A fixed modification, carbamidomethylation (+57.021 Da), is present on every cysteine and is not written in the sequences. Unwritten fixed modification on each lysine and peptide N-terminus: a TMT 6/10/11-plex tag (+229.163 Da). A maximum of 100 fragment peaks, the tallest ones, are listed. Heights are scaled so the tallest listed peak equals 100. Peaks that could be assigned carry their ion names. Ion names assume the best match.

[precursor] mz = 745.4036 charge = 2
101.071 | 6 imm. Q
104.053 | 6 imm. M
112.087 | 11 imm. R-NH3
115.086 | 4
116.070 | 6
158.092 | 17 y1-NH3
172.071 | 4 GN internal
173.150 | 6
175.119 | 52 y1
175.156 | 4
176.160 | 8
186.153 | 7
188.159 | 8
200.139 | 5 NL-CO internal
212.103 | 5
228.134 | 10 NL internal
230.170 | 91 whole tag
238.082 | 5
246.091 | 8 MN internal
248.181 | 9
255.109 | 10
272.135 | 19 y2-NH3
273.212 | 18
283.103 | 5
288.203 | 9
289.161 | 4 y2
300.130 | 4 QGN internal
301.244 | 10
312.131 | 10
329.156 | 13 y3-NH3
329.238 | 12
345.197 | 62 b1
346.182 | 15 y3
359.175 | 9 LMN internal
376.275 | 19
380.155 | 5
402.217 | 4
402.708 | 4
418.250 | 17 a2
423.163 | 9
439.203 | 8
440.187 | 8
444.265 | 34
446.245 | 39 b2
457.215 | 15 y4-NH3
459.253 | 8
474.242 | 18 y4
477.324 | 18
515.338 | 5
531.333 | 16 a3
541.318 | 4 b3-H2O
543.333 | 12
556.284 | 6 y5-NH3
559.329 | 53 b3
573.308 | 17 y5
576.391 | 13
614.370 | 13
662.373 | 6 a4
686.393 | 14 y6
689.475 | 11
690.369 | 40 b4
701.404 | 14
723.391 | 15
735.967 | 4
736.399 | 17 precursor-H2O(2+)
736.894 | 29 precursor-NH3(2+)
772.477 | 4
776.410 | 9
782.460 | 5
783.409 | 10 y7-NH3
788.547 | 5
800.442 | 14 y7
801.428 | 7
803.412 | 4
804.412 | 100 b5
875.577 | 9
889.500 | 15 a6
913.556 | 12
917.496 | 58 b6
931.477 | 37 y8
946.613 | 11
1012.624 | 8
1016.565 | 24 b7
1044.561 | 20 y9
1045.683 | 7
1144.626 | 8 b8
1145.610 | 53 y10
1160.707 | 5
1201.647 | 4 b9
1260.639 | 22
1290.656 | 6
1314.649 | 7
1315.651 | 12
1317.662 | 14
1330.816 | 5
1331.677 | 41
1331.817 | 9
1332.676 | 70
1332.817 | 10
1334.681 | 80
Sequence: DTLMNLVQGNR
Certainty: 0.99
Mods: only the fixed ones
Elemental formula: C59[13C]4H109N18[15N]O20S
Mass error: +0.3 ppm
Matched intensity: 58%
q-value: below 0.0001
Measured neutral mass: 1488.793 Da
Residues whose order the peaks leave open: none

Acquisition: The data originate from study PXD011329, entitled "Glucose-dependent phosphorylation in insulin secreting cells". The sample originates from Rattus norvegicus. Sample conditions: strain: INS-1E; material: cell lysate; medium: Krebs-Ringer bicarbonate HEPES buffer; multiplexed conditions: high glucose 16.7 mM and low glucose 2.5 mM at 5, 30 and 60 min. Protease: trypsin. Instrument used: LTQ Orbitrap Elite.